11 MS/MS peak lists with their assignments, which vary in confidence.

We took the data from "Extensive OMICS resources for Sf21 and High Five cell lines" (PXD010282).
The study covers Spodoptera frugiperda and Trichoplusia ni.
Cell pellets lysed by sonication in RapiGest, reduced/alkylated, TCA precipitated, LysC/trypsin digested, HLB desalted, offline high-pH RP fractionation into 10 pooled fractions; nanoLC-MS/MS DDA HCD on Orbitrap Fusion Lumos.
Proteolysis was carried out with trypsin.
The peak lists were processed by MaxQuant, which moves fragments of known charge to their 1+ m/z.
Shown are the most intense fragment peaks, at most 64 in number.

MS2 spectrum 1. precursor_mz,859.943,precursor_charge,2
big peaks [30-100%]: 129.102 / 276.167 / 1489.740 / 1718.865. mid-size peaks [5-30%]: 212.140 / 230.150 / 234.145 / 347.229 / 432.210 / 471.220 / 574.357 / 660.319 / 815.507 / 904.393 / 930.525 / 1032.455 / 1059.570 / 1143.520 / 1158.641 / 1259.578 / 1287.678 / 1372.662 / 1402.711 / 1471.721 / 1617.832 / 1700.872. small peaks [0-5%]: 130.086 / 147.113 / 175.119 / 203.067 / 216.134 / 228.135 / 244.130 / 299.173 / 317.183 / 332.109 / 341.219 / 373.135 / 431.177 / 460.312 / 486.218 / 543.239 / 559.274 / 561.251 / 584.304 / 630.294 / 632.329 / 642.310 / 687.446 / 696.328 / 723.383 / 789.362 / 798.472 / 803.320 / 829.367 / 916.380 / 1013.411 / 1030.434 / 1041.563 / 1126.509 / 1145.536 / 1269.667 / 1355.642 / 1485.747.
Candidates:
1. TKSDEVEDQLNLLSK | 99%
Backbone bonds with an ion: 14 of 14
Neutral mass: 1717.871 Da
Annotation: 147.113 = y_1 | 234.145 = y_2 | 347.229 = y_3 | 460.312 = y_4 | 574.357 = y_5 | 687.446 = y_6 | 815.507 = y_7 | 930.525 = y_8 | 1059.570 = y_9 | 1158.641 = y_10 | 1287.678 = y_11 | 1402.711 = y_12 | 1489.740 = y_13 | 1617.832 = y_14 | 230.150 = b_2 | 317.183 = b_3 | 432.210 = b_4 | 561.251 = b_5 | 660.319 = b_6 | 789.362 = b_7 | 904.393 = b_8 | 1032.455 = b_9 | 1145.536 = b_10 | 1259.578 = b_11 | 630.294 = b_11++ | 1372.662 = b_12 | 1485.747 = b_13 | 129.102 = y_1-H2O | 130.086 = y_1-NH3 | 216.134 = y_2-H2O | 798.472 = y_7-NH3 | 1041.563 = y_9-H2O | 1269.667 = y_11-H2O | 1471.721 = y_13-H2O | 212.140 = b_2-H2O | 299.173 = b_3-H2O | 543.239 = b_5-H2O | 642.310 = b_6-H2O | 1355.642 = b_12-NH3 | 632.329 = a_6 | 203.067 = int. SD | 228.135 = int. LN | 332.109 = int. SDE | 341.219 = int. LNL | 373.135 = int. EDQ | 431.177 = int. SDEV | 471.220 = int. DQLN | 486.218 = int. EDQL

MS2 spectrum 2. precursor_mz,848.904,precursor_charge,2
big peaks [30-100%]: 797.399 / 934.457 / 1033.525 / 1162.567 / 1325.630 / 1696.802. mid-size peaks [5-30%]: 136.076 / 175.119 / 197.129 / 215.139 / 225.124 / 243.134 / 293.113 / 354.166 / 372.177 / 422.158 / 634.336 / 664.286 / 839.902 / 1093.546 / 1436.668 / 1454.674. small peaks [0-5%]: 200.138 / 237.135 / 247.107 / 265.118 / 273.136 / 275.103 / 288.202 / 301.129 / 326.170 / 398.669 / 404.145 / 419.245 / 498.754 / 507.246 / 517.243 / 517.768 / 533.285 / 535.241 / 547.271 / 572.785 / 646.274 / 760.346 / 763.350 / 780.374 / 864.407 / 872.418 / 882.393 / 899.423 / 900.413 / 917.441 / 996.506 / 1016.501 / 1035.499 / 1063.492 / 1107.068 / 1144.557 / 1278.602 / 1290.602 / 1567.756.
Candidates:
1. ELEYEVHYTNMIR | 99%
Backbone bonds with an ion: 12 of 12
Protein match: Sortilin-related receptor (LOC113495973, A0A7E5VR08)
Position in protein: 2001-2013
Neutral mass: 1695.793 Da
Annotation: 175.119 = y_1 | 288.202 = y_2 | 419.245 = y_3 | 533.285 = y_4 | 634.336 = y_5 | 797.399 = y_6 | 934.457 = y_7 | 1033.525 = y_8 | 1162.567 = y_9 | 1325.630 = y_10 | 1454.674 = y_11 | 1567.756 = y_12 | 243.134 = b_2 | 372.177 = b_3 | 535.241 = b_4 | 664.286 = b_5 | 763.350 = b_6 | 900.413 = b_7 | 780.374 = y_6-NH3 | 917.441 = y_7-NH3 | 1016.501 = y_8-NH3 | 1144.557 = y_9-H2O | 572.785 = y_9-H2O++ | 1436.668 = y_11-H2O | 225.124 = b_2-H2O | 354.166 = b_3-H2O | 646.274 = b_5-H2O | 882.393 = b_7-H2O | 215.139 = a_2 | 507.246 = a_4 | 872.418 = a_7 | 839.902 = parent-H2O++ | 1696.802 = parent | 237.135 = int. VH | 247.107 = int. YT-H2O | 265.118 = int. YT | 273.136 = int. HY-CO | 275.103 = int. EY-H2O | 293.113 = int. EY | 301.129 = int. HY | 404.145 = int. EYE-H2O | 422.158 = int. EYE | 136.076 = imm. Y

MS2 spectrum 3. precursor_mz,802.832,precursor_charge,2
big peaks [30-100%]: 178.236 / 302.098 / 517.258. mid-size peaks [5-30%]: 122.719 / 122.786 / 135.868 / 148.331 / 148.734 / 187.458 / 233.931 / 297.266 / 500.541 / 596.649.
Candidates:
1. DDAAEEEQAEPASDK | 60%
Neutral mass: 1603.649 Da
Annotation: 517.258 = y_5 | 302.098 = b_3

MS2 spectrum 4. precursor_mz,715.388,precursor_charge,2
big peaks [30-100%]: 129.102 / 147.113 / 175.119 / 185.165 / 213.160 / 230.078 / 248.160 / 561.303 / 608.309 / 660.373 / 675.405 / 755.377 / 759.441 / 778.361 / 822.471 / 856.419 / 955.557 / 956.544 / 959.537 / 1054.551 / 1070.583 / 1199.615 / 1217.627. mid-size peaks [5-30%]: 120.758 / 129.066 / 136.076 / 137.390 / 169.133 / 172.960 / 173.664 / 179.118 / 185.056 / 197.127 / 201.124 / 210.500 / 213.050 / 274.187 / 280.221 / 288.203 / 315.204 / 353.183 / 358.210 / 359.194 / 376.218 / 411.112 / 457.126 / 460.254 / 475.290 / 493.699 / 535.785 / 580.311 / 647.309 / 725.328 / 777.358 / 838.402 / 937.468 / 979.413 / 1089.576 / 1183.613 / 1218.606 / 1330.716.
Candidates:
1. VLEEHFTVVQTK | 99%
Backbone bonds with an ion: 10 of 11
Neutral mass: 1428.761 Da
Annotation: 147.113 = y_1 | 248.160 = y_2 | 376.218 = y_3 | 475.290 = y_4 | 675.405 = y_6 | 822.471 = y_7 | 959.537 = y_8 | 1217.627 = y_10 | 1330.716 = y_11 | 213.160 = b_2 | 608.309 = b_5 | 755.377 = b_6 | 856.419 = b_7 | 1054.551 = b_9 | 129.102 = y_1-H2O | 358.210 = y_3-H2O | 359.194 = y_3-NH3 | 1070.583 = y_9-H2O | 535.785 = y_9-H2O++ | 1199.615 = y_10-H2O | 838.402 = b_7-H2O | 937.468 = b_8-H2O | 185.165 = a_2 | 580.311 = a_5 | 201.124 = int. TV

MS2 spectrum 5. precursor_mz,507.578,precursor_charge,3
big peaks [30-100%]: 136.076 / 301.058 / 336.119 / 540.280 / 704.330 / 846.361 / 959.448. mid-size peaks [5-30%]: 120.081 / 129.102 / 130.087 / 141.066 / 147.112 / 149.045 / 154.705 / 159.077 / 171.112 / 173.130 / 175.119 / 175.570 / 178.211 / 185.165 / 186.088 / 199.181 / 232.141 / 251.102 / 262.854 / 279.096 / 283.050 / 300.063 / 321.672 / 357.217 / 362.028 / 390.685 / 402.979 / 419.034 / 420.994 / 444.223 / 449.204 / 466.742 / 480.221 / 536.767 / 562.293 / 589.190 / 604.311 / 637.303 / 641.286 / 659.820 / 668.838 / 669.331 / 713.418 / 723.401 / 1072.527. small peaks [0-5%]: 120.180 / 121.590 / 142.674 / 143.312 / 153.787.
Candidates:
1. IYDGLSFGAYC(cam)VR | 90%
Backbone bonds with an ion: 4 of 12
Protein match: Uncharacterized protein LOC118281207 (LOC118281207, A0A9R0F0X0)
Position in protein: 22-34
Neutral mass: 1519.712 Da
Annotation: 175.119 = y_1 | 959.448 = y_8 | 480.221 = y_8++ | 1072.527 = y_9 | 536.767 = y_9++ | 704.330 = y_12++ | 449.204 = b_4 | 562.293 = b_5 | 336.119 = int. YDG | 120.081 = imm. F | 136.076 = imm. Y

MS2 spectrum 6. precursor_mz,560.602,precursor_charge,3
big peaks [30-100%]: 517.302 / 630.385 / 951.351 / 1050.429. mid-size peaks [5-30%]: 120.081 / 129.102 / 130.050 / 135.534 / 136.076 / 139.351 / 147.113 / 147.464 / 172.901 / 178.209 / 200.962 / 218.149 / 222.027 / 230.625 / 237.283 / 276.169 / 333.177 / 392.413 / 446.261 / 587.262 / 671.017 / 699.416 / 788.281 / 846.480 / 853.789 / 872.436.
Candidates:
1. DSFEHGDYVIALDAK | 99%
Backbone bonds with an ion: 8 of 14
Protein match: Uncharacterized protein LOC113496580 isoform X1 (LOC113496580, A0A7E5VTH2)
Position in protein: 611-625
Neutral mass: 1678.784 Da
Annotation: 147.113 = y_1 | 218.149 = y_2 | 333.177 = y_3 | 446.261 = y_4 | 517.302 = y_5 | 630.385 = y_6 | 788.281 = b_7 | 951.351 = b_8 | 1050.429 = b_9 | 129.102 = y_1-H2O | 120.081 = imm. F | 136.076 = imm. Y

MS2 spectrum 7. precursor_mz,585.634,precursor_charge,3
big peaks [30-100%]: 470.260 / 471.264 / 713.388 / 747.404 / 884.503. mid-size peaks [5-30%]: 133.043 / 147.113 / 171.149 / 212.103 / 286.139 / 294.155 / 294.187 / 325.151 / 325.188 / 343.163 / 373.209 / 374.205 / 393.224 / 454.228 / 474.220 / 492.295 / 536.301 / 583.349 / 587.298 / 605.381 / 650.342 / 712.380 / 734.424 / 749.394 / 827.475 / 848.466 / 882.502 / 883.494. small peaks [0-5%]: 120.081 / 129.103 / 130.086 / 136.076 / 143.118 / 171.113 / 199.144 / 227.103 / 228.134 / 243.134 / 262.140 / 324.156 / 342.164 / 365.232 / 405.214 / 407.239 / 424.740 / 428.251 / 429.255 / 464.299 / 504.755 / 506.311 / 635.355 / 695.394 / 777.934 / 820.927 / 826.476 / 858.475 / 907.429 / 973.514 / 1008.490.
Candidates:
1. VVGHVLENC(cam)PNLEFK | 99%
Backbone bonds with an ion: 10 of 14
Protein match: Pyridoxal phosphate homeostasis protein (LOC113494698, A0A7E5VKU6)
Position in protein: 162-176
Neutral mass: 1753.880 Da
Annotation: 147.113 = y_1 | 536.301 = y_4 | 650.342 = y_5 | 747.404 = y_6 | 374.205 = y_6++ | 907.429 = y_7 | 454.228 = y_7++ | 199.144 = b_2 | 393.224 = b_4 | 492.295 = b_5 | 605.381 = b_6 | 734.424 = b_7 | 848.466 = b_8 | 424.740 = b_8++ | 1008.490 = b_9 | 504.755 = b_9++ | 129.103 = y_1-H2O | 130.086 = y_1-NH3 | 405.214 = y_3-H2O | 294.187 = b_6-H2O++ | 171.149 = a_2 | 365.232 = a_4 | 464.299 = a_5 | 294.155 = int. VGH | 325.188 = int. PNL | 407.239 = int. GHVL | 120.081 = imm. F | 133.043 = imm. C(cam)

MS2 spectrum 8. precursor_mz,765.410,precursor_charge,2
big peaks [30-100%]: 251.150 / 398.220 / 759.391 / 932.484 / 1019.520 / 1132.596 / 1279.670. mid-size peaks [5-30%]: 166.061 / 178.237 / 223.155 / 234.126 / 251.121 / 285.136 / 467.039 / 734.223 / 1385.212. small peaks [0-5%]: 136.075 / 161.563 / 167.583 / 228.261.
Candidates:
1. LHFLSPPSFTVER | 90%
Backbone bonds with an ion: 4 of 12
Protein match: Nuclear pore complex protein Nup88 (LOC113502744, A0A7E5WHL4)
Position in protein: 72-84
Neutral mass: 1528.805 Da
Annotation: 932.484 = y_8 | 1019.520 = y_9 | 1132.596 = y_10 | 1279.670 = y_11 | 251.150 = b_2 | 398.220 = b_3 | 223.155 = a_2 | 285.136 = int. HF

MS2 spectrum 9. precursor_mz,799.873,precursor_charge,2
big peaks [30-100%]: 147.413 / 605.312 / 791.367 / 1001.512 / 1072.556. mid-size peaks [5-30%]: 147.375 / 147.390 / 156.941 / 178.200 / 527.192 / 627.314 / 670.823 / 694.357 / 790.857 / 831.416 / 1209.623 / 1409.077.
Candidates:
1. EEMHAGLHQVYER | 99%
Backbone bonds with an ion: 6 of 12
Neutral mass: 1597.731 Da
Annotation: 694.357 = y_5 | 831.416 = y_6 | 1001.512 = y_8 | 1072.556 = y_9 | 1209.623 = y_10 | 605.312 = y_10++ | 670.823 = y_11++ | 527.192 = b_4 | 790.857 = parent-H2O++ | 791.367 = parent-NH3++

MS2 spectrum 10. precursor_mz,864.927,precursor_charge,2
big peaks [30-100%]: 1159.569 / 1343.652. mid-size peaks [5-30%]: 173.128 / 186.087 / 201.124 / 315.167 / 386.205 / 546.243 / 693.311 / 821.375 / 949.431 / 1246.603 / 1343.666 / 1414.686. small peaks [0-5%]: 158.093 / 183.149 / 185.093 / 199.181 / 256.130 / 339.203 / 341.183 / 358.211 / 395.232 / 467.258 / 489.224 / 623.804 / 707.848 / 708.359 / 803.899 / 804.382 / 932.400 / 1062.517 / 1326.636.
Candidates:
1. SLNAPSPIQQFGPC(cam)GR | 99%
Backbone bonds with an ion: 11 of 15
Neutral mass: 1727.839 Da
Annotation: 489.224 = y_4 | 546.243 = y_5 | 693.311 = y_6 | 821.375 = y_7 | 949.431 = y_8 | 1062.517 = y_9 | 1159.569 = y_10 | 1246.603 = y_11 | 623.804 = y_11++ | 1343.652 = y_12 | 1414.686 = y_13 | 707.848 = y_13++ | 201.124 = b_2 | 315.167 = b_3 | 386.205 = b_4 | 158.093 = y_1-NH3 | 932.400 = y_8-NH3 | 1326.636 = y_12-NH3 | 173.128 = a_2 | 358.211 = a_4 | 185.093 = int. PS | 186.087 = int. NA | 256.130 = int. APS | 339.203 = int. PIQ | 395.232 = int. PSPI | 467.258 = int. PIQQ

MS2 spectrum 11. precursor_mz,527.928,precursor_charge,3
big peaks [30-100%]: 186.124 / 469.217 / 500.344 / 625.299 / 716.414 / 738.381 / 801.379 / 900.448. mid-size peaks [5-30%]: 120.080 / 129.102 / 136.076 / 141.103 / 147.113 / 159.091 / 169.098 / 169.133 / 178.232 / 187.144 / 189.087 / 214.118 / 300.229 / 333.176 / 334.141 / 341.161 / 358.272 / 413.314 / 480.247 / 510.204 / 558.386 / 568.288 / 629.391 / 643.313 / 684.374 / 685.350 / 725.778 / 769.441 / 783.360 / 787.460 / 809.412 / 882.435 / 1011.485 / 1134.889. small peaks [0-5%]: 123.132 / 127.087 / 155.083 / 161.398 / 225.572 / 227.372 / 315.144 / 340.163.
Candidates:
1. NVPGWQVGTYFGEK | 99%
Backbone bonds with an ion: 7 of 13
Protein match: NADH dehydrogenase [ubiquinone] 1 alpha subcomplex subunit 13 (LOC113493846, A0A7E5VHF0)
Position in protein: 103-116
Neutral mass: 1580.762 Da
Annotation: 147.113 = y_1 | 333.176 = y_3 | 480.247 = y_4 | 643.313 = y_5 | 801.379 = y_7 | 900.448 = y_8 | 214.118 = b_2 | 129.102 = y_1-H2O | 625.299 = y_5-H2O | 882.435 = y_8-H2O | 1011.485 = y_9-NH3 | 186.124 = a_2 | 127.087 = int. PG-CO | 155.083 = int. PG | 315.144 = int. WQ | 334.141 = int. FGE | 341.161 = int. PGW | 469.217 = int. PGWQ | 568.288 = int. PGWQV | 120.080 = imm. F | 136.076 = imm. Y | 159.091 = imm. W